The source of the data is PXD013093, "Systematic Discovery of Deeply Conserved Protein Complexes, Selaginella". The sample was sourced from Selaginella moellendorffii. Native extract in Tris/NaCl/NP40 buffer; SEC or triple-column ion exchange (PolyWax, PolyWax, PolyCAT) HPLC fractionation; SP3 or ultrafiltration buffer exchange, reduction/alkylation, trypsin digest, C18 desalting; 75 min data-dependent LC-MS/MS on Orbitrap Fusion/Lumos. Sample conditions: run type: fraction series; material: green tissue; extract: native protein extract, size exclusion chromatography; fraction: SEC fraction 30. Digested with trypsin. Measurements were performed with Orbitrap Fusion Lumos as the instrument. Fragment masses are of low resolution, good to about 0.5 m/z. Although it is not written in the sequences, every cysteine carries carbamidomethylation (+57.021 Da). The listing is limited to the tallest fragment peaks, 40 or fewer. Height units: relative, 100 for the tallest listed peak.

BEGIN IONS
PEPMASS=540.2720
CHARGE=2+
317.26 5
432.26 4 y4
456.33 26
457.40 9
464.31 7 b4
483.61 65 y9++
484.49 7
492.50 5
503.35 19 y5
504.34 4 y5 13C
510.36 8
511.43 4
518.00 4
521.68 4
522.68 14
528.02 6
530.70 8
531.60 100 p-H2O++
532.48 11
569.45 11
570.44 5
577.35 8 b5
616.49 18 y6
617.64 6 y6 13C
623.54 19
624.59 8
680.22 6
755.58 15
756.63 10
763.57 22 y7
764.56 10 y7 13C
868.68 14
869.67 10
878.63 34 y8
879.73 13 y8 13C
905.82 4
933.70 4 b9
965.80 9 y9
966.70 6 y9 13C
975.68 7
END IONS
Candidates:
- NSDFLADGLK (confidence 99%)
Modified residues: none
Share of listed intensity explained: 60%
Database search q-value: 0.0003
Precursor neutral mass: 1078.529 Da